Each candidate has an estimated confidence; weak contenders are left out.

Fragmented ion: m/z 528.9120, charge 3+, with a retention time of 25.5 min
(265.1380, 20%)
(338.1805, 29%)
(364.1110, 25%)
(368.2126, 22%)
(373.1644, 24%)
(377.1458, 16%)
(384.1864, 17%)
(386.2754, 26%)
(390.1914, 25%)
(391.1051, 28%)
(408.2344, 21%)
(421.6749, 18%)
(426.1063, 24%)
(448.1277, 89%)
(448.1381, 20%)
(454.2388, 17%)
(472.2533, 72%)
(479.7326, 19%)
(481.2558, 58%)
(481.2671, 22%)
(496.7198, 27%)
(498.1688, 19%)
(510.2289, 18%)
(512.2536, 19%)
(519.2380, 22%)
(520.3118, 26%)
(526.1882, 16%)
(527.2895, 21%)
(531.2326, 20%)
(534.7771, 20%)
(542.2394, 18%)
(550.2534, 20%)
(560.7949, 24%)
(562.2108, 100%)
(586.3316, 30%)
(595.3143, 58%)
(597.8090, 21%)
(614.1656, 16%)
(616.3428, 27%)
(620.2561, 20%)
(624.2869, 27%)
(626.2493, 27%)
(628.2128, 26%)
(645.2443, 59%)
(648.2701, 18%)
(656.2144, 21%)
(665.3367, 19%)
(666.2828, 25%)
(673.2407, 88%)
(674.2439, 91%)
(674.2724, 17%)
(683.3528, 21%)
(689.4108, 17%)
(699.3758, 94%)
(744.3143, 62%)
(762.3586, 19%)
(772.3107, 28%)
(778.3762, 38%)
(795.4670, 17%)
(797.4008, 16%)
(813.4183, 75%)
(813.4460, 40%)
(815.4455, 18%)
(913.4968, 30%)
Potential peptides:
  FY[Phospho]GPQVNNISHTK (0.99)
Theoretical neutral mass: 1583.7134 Da
Mass error: +0.5 ppm
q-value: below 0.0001
Observed mass: 1583.714 Da
Order taken from the database: F1-Y2, P4-Q5, N8-I9, S10-K13
Peak assignments: 472.2533 = y4, 699.3758 = y6, 813.4183 = y7, 597.8090 = y11 2+, 391.1051 = b2, 448.1277 = b3, 673.2407 = b5, 772.3107 = b6, 454.2388 = y4-H2O, 560.7949 = y10-NH3 2+, 656.2144 = b5-NH3, 645.2443 = a5, 744.3143 = a6, 338.1805 = internal ISH

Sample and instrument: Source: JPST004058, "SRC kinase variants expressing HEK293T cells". The sample was taken from Homo sapiens. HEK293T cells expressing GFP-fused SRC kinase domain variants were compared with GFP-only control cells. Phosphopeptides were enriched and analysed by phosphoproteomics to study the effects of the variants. The digesting enzyme was trypsin.